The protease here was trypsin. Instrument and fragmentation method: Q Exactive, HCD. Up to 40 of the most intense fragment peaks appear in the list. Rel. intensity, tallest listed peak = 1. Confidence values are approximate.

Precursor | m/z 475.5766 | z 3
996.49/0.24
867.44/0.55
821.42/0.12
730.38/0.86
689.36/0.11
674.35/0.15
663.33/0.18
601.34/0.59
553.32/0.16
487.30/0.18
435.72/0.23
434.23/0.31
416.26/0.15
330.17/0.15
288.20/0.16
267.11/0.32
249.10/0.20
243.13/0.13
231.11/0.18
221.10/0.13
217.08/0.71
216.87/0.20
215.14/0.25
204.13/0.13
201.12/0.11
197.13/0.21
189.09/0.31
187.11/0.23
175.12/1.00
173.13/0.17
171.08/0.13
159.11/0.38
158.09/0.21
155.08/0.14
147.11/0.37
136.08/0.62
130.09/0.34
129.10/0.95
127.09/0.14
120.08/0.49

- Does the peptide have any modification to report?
  No, none to report.

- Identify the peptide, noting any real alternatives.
  VSELEHENAQLR, 99%

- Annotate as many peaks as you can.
  * 175.12 = y(1)+
* 730.38 = y(6)+
* 217.08 = SE internal
* 601.34 = y(5)+
* 867.44 = y(7)+
* 159.11 = a(2)+
* 267.11 = EH internal
* 189.09 = SE-CO internal
* 434.23 = y(7)++
* 215.14 = EL-CO internal
* 996.49 = y(8)+
* 187.11 = b(2)+
* 158.09 = y(1)-NH3+
* 249.10 = EH-H2O internal
* 487.30 = y(4)+
* 663.33 = y(11)++
* 288.20 = y(2)+
* 330.17 = SEL internal
* 416.26 = y(3)+
* 243.13 = EL internal

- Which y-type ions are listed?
  y1, y2, y3, y4, y5, y6, y7, y8 and y11.

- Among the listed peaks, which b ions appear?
  b2.

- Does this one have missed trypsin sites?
  Zero.